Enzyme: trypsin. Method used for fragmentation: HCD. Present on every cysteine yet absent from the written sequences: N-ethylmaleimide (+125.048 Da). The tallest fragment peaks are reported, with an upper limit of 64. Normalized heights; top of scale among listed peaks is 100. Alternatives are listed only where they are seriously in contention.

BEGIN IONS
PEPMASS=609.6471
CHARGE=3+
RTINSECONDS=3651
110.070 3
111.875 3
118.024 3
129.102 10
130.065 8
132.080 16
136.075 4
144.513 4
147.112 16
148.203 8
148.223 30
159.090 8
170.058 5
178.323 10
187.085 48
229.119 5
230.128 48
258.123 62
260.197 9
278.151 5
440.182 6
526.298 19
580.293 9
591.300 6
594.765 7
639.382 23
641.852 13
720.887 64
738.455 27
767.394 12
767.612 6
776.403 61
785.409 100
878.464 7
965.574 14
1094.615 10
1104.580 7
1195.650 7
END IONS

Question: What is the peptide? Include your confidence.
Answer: AWEGTSTENLVIHEIK
Reliability: firm, 99%
Alternative assignments: none in contention

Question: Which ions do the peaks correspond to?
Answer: 785.409 = y(14)^2, 720.887 = y(13)^2, 258.123 = b(2), 776.403 = y(14)-18^2, 230.128 = a(2), 738.455 = y(6), 639.382 = y(5), 526.298 = y(4), 147.112 = y(1), 965.574 = y(8), 641.852 = y(11)^2, 1094.615 = y(9), 129.102 = y(1)-18, 260.197 = y(2), 159.090 = immonium W, 1195.650 = y(10), 110.070 = immonium H

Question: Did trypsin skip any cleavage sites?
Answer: No site was missed.

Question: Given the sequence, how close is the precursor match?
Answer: We calculate m/z 609.6476, so the error is -0.9 ppm.